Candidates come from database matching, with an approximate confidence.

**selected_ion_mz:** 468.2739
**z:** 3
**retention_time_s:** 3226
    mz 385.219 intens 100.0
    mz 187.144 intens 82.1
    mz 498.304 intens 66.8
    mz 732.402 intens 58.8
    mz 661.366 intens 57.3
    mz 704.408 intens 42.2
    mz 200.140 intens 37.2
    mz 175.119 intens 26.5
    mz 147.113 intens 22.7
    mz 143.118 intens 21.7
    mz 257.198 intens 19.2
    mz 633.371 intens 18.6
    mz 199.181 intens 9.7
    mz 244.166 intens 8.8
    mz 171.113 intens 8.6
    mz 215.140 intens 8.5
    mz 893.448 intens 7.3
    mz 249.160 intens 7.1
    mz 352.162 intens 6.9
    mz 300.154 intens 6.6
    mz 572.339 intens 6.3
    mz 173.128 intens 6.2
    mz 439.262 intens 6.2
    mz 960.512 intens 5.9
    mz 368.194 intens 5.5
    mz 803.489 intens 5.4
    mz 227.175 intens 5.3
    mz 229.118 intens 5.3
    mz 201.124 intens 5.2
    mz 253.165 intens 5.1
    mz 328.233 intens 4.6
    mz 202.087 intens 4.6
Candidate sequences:
#1 RLDLYAVEAKKP: very strong
Mods: none
Chemical formula: C64H107N17O18
Protein's organism: Equus caballus
Observed mass: 1401.800 Da
Order not shown by the fragments: R1-D3, A9-K10, K11-P12
Fragment annotation: 143.12 int AV-CO, 171.11 int AV, 200.14 int AK, 201.12 int LD-CO, 229.12 int LD, 244.17 y2+, 253.17 b2-NH3+, 257.20 int KK, 300.15 int AVE, 328.23 int AKK, 368.19 b3-NH3+, 385.22 b3+, 498.30 b4+, 572.34 y5+, 633.37 a5+, 661.37 b5+, 704.41 a6+, 732.40 b6+, 960.51 b8+

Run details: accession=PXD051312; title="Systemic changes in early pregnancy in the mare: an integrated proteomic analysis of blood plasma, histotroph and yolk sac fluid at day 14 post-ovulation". Origin (species): Equus caballus. The study examines systemic proteome changes in early equine pregnancy by comparing blood plasma from pregnant and non-pregnant Thoroughbred mares at day 14 after ovulation. Plasma results were aligned with proteomes of uterine fluid (histotroph) and conceptus yolk sac fluid from 14-day pregnant mares. Digest: trypsin. Peptide fragmentation: HCD.